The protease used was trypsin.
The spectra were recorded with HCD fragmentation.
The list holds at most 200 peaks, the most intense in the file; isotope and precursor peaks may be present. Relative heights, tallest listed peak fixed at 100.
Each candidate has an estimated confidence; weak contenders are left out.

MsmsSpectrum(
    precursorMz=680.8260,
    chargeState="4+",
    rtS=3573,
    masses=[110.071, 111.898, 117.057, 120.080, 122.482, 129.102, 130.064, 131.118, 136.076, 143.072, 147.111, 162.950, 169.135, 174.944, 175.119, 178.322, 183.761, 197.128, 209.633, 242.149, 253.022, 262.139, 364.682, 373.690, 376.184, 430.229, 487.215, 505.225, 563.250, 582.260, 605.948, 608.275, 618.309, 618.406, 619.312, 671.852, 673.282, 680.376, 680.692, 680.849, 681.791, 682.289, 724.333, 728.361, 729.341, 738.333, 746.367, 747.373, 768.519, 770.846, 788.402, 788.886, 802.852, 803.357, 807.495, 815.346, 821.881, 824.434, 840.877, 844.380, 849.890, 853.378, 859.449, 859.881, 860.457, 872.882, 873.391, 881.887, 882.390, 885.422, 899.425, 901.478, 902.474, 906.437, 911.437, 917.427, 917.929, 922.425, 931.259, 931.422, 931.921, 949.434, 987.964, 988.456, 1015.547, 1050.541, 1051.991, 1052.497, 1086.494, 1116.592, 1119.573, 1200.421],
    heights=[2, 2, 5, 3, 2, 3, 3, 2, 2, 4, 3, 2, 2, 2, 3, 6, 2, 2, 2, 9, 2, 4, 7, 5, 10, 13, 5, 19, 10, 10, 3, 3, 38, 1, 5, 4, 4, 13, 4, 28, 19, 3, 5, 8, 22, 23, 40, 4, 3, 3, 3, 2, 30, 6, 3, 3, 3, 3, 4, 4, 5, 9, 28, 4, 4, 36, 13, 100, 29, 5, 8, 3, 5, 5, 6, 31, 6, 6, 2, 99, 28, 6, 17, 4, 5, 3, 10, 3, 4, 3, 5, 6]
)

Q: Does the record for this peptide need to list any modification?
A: Yes. Modification entry: oxidation on M11.

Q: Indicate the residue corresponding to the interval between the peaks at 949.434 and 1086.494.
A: The gap is 137.060, which matches histidine (H), residue mass 137.059.

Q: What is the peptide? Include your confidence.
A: TREGNDLYHEM[Oxidation]IETGVIQLENDK
Est. probability: 99%
Close rivals: none found

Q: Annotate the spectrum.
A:
* 147.111 = y1 +K
* 262.139 = y2 +D
* 376.184 = y3 +N
* 505.225 = y4 +E
* 618.309 = y5 +L
* 746.367 = y6 +Q
* 373.690 = y6^2
* 859.449 = y7 +I
* 430.229 = y7^2
* 1015.547 = y9 +GV
* 1116.592 = y10 +T
* 673.282 = b6
* 949.434 = b8 +LY
* 1086.494 = b9 +H
* 608.275 = b10^2 +E
* 738.333 = b12^2 +M[Oxidation]I
* 802.852 = b13^2 +E
* 853.378 = b14^2 +T
* 881.887 = b15^2 +G
* 931.422 = b16^2 +V
* 987.964 = b17^2 +I
* 1051.991 = b18^2 +Q
* 129.102 = y1-H2O
* 487.215 = y4-H2O
* 728.361 = y6-H2O
* 729.341 = y6-NH3
* 364.682 = y6-H2O^2
* 844.380 = b14-H2O^2
* 872.882 = b15-H2O^2
* 922.425 = b16-H2O^2
* 242.149 = IQ internal
* 110.071 = imm H
* 136.076 = imm Y
* 619.312 = y5 M+1
* 747.373 = y6 M+1
* 803.357 = b13^2 M+1
* 860.457 = y7 M+1
* 873.391 = b15-H2O^2 M+1
* 882.390 = b15^2 M+1
* 931.921 = b16^2 M+1
* 1052.497 = b18^2 M+1

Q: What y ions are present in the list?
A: y1, y2, y3, y4, y5, y6, y7, y9 and y10.

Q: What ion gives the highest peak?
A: The ion observed at m/z 881.887 is b15^2. It represents the first 15 residues (TREGNDLYHEMIETG), charge 2+.

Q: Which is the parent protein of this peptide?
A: ATP synthase subunit beta (RHTO0S_15e02234g, A0A061BL56, Rhodotorula toruloides), residues 248 to 270 (other genes whose proteins hold it: 2).

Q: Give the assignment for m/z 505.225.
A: The ion y4 accounts for m/z 505.225: the last 4 residues (ENDK), charge 1+.